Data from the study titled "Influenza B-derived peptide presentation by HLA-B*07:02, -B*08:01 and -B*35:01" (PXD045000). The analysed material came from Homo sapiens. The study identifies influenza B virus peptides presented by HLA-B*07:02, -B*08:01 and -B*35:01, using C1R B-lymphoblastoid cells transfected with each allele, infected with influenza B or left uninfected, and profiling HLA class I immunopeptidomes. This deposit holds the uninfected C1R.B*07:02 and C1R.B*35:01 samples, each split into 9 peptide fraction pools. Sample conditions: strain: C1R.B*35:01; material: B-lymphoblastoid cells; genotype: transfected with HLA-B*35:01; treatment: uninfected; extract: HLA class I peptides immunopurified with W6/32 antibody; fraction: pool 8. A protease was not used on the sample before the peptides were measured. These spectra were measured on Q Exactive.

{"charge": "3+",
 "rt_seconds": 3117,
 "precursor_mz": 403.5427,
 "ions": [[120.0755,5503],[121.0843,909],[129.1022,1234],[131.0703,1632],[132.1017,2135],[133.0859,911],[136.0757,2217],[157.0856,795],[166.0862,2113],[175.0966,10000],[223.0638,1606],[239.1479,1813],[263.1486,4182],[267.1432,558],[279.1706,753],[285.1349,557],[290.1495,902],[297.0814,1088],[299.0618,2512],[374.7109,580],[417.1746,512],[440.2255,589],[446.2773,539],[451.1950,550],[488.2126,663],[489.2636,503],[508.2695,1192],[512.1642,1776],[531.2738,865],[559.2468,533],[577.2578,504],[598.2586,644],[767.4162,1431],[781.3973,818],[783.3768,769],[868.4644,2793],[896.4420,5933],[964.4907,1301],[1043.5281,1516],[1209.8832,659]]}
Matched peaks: y1 = 166.0862, b9 = 1043.5281, y8 = 964.4907, y9²⁺ = 531.2738, y2 = 279.1706, b5 = 598.2586, y6²⁺ = 374.7109, y4-H2O = 446.2773
Potential peptides:
#1 FPSEHFGKLF | 90%
Modified residues: none; Formula: C60H81N13O14; Monoisotopic mass: 1207.6026 Da; Precursor mass error: +3.0 ppm; Cleavages seen: 6 of 9; Source protein: Equilibrative nucleobase transporter 1 (SLC43A3, Q8NBI5); Residues: 417-426; Taxon: Homo sapiens; Residues the ladder does not order: S3-E4, F6-K8